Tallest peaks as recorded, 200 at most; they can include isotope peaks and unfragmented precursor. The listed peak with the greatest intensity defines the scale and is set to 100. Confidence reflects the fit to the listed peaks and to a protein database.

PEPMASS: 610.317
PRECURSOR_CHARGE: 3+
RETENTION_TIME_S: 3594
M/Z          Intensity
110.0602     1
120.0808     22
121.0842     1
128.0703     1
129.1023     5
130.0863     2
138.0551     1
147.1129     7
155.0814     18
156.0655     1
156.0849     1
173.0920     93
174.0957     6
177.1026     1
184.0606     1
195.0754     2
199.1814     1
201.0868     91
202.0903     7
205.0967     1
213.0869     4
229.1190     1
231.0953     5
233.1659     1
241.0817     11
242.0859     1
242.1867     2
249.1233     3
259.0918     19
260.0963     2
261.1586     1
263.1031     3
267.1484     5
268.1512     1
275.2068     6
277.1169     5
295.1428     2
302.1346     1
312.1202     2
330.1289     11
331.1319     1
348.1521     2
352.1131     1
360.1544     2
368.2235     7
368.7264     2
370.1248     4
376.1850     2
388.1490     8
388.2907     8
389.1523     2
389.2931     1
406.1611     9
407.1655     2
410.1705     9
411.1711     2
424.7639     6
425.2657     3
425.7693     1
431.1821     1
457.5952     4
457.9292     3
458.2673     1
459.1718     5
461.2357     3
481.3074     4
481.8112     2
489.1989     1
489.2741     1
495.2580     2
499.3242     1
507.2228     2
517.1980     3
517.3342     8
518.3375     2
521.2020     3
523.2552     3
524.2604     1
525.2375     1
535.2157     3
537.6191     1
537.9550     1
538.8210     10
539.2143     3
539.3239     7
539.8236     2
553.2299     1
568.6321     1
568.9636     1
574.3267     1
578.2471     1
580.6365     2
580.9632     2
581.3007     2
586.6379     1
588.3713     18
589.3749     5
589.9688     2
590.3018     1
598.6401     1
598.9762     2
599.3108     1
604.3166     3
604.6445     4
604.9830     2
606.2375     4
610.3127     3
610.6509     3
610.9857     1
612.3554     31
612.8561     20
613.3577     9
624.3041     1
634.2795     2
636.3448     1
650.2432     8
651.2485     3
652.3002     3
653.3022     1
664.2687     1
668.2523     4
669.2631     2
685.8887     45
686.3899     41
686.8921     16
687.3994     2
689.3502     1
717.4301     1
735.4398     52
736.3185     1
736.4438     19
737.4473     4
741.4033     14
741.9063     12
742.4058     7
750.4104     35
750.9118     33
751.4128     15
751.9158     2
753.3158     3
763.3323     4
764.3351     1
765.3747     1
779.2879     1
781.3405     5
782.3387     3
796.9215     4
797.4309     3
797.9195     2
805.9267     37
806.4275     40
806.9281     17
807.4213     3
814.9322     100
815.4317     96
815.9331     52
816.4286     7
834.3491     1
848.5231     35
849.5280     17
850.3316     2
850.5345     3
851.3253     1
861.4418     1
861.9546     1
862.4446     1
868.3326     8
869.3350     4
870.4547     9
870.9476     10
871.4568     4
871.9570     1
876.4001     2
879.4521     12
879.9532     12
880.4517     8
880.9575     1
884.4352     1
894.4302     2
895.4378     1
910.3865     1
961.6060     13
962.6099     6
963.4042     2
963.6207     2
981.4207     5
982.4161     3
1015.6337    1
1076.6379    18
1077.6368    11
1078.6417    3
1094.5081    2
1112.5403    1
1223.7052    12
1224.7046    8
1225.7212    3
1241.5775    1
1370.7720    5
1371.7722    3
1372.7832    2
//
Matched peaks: {"147.11": "y1", "275.21": "y2", "388.29": "y3", "517.33": "y4", "588.37": "y5", "735.44": "y6", "368.22": "y6 2+", "848.52": "y7", "424.76": "y7 2+", "961.61": "y8", "481.31": "y8 2+", "1076.64": "y9", "538.82": "y9 2+", "1223.71": "y10", "612.36": "y10 2+", "1370.77": "y11", "685.89": "y11 2+", "750.41": "y12 2+", "814.93": "y13 2+", "879.45": "y14 2+", "586.64": "y14 3+", "201.09": "b2", "330.13": "b3", "459.17": "b4", "606.24": "b5", "753.32": "b6", "868.33": "b7", "981.42": "b8", "1094.51": "b9", "1241.58": "b10", "129.10": "y1-H2O", "130.09": "y1-NH3", "499.32": "y4-H2O", "717.43": "y6-H2O", "741.40": "y12-H2O 2+", "805.93": "y13-H2O 2+", "870.45": "y14-H2O 2+", "312.12": "b3-H2O", "850.33": "b7-H2O", "963.40": "b8-H2O", "173.09": "a2", "302.13": "a3", "578.25": "a5", "604.32": "precursor-H2O 3+", "604.64": "precursor-NH3 3+", "610.31": "precursor 3+", "229.12": "int(DI)", "231.10": "int(EE-CO)", "233.17": "int(IF-CO)", "241.08": "int(EE-H2O)", "242.19": "int(LK)", "249.12": "int(EF-CO)", "259.09": "int(EE)", "261.16": "int(IF)", "263.10": "int(FD)", "267.15": "int(FF-CO)", "277.12": "int(EF)", "295.14": "int(FF)", "376.19": "int(FDI)", "388.15": "int(EEF-H2O)", "406.16": "int(EEF)", "410.17": "int(FFD)", "461.24": "int(IFAE)", "489.27": "int(FDII)", "523.26": "int(FFDI)", "539.21": "int(EFFD)", "553.23": "int(EEFF)", "120.08": "imm F", "121.08": "imm F 13C", "174.10": "a2 13C", "202.09": "b2 13C", "242.09": "int(EE-H2O) 13C", "260.10": "int(EE) 13C", "268.15": "int(FF-CO) 13C", "331.13": "b3 13C", "368.73": "y6 2+ 13C", "389.15": "int(EEF-H2O) 13C", "389.29": "y3 13C", "407.17": "int(EEF) 13C", "411.17": "int(FFD) 13C", "425.27": "y7 2+ 13C", "425.77": "y7 2+ 13C2", "481.81": "y8 2+ 13C", "518.34": "y4 13C", "524.26": "int(FFDI) 13C", "539.32": "y9 2+ 13C", "539.82": "y9 2+ 13C2", "589.37": "y5 13C", "604.98": "precursor-NH3 3+ 13C", "610.65": "precursor 3+ 13C", "610.99": "precursor 3+ 13C2", "612.86": "y10 2+ 13C", "613.36": "y10 2+ 13C2", "686.39": "y11 2+ 13C", "686.89": "y11 2+ 13C2", "687.40": "y11 2+ 13C3", "736.44": "y6 13C", "737.45": "y6 13C2", "741.91": "y12-H2O 2+ 13C", "742.41": "y12-H2O 2+ 13C2", "750.91": "y12 2+ 13C", "751.41": "y12 2+ 13C2", "751.92": "y12 2+ 13C3", "806.43": "y13-H2O 2+ 13C", "806.93": "y13-H2O 2+ 13C2", "815.43": "y13 2+ 13C", "815.93": "y13 2+ 13C2", "816.43": "y13 2+ 13C3", "849.53": "y7 13C", "850.53": "y7 13C2", "869.34": "b7 13C", "879.95": "y14 2+ 13C", "880.45": "y14 2+ 13C2", "880.96": "y14 2+ 13C3", "962.61": "y8 13C", "963.62": "y8 13C2", "982.42": "b8 13C", "1077.64": "y9 13C", "1078.64": "y9 13C2", "1224.70": "y10 13C", "1371.77": "y11 13C", "1372.78": "y11 13C2"}
Suggested sequence: AEEEFFDIIFAELKK
Confidence: confident
Chemical formula: C87H129N17O26
Share of listed intensity explained: 89%
Observed mass: 1827.929 Da
Stretches of unproven order: none

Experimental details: Experimental condition: run type: standard. MS2 fragmentation method: HCD. These are synthetic peptides, not a digest.